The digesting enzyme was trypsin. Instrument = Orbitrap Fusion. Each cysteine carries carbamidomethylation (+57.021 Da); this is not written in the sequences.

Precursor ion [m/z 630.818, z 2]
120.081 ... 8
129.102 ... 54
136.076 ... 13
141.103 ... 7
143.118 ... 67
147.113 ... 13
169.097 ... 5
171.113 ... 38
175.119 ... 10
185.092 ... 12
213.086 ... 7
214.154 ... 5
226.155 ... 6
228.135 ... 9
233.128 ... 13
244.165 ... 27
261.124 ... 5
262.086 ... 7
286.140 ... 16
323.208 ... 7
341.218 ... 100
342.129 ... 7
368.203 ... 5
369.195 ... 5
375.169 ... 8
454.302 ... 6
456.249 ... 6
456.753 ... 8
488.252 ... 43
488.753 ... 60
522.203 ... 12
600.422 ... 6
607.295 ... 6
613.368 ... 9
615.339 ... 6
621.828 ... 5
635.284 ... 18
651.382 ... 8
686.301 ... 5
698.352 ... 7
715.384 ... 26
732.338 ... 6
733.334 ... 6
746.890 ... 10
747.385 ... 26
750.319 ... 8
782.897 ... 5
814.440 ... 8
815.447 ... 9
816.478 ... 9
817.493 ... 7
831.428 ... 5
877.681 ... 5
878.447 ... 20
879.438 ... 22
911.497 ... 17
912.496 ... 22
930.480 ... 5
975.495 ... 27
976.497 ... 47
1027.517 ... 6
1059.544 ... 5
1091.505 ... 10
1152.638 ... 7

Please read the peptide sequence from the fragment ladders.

The neutral mass is 1259.621 Da for the 2+ precursor at m/z 630.818.

y series | from C-terminus | start H2O + H+ (19.018):
y1 147.113: +128.095 = K
y2 244.165: +97.052 = P
y3 341.218: +97.053 = P
y4 454.302: +113.084 = L/I
y6 715.384: +261.082 = a gap that may be C(+57.02) + T, or M(+15.99) + N (this step gives no order)
y7 878.447: +163.063 = Y
y8 975.495: +97.048 = P
Interval from the last y ion to the full peptide (MH+): 285.13 = a gap that may be E + R, or V + W (this step gives no order)

b ions, from the N-terminus, starting at a proton (1.007):
b2 171.113: +170.106 = a gap that may be A + V, or G + L/I (this step gives no order)
b3 286.140: +115.027 = D

From these steps alone: [170.106 Da]DPY[261.082 Da]LPPK. Each L may be isoleucine.

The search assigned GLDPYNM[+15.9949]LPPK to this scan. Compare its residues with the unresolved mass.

GL weighs 170.106, for the gap of 170.106.
NM[+15.9949] weighs 261.078, for the gap of 261.082.
Whole peptide: calculated 1259.622 Da, measured 1259.621.

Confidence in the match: very strong
Annotated peaks:
y1: 147.11
y2: 244.17
y3: 341.22
y4: 454.30
y6: 715.38
y7: 878.45
y8: 975.50
y8 2+: 488.25
b2: 171.11
b3: 286.14
y1-H2O: 129.10
y2-H2O: 226.16
y3-H2O: 323.21
y6-CH4SO: 651.38
y6-NH3: 698.35
y7-CH4SO: 814.44
y8-CH4SO: 911.50
a2: 143.12
int(DP-CO): 185.09
int(DP): 213.09
int(PY-CO): 233.13
int(PY): 261.12
int(NM[+15.9949]): 262.09
int(PYN): 375.17
int(PYNM[+15.9949]): 522.20
int(PYNM[+15.9949]L): 635.28
int(PYNM[+15.9949]LP): 732.34
imm Y: 136.08